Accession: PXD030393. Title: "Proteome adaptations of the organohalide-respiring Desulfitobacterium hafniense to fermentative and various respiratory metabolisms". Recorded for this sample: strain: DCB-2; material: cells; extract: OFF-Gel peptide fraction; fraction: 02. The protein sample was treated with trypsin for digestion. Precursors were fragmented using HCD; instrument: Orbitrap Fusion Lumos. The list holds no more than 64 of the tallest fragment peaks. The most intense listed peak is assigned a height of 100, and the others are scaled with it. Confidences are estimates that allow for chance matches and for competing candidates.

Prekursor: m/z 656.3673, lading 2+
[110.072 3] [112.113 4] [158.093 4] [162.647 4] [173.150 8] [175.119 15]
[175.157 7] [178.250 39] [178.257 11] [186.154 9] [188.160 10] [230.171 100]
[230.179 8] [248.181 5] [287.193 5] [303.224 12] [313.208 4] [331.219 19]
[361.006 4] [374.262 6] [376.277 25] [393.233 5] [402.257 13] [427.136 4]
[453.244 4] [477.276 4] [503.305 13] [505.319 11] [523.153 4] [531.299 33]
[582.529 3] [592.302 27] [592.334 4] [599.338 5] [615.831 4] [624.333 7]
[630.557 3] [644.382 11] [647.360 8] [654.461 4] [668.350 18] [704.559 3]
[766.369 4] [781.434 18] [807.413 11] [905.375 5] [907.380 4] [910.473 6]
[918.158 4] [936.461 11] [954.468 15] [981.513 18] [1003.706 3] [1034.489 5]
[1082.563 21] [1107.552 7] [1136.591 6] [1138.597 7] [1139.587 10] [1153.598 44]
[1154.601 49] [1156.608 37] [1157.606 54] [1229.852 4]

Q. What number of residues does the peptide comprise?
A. A total of 7 residues.

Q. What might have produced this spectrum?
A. [TMT6plex]-TAEIM[Dioxidation]EK[TMT6plex]
Chance of being right: 90%
Other contenders: none found

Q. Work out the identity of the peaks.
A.
intact tag: 230.171
a1: 303.224
b1: 331.219
a2: 374.262
y1: 376.277
b2: 402.257
a3: 503.305
y2: 505.319
b3: 531.299
b4: 644.382
p-H2O(2+): 647.360
y3: 668.350
y4: 781.434
b5: 807.413
y5: 910.473
b6: 936.461
y6: 981.513

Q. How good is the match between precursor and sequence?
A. theoretical_mz=656.3652; error=+3.3 ppm.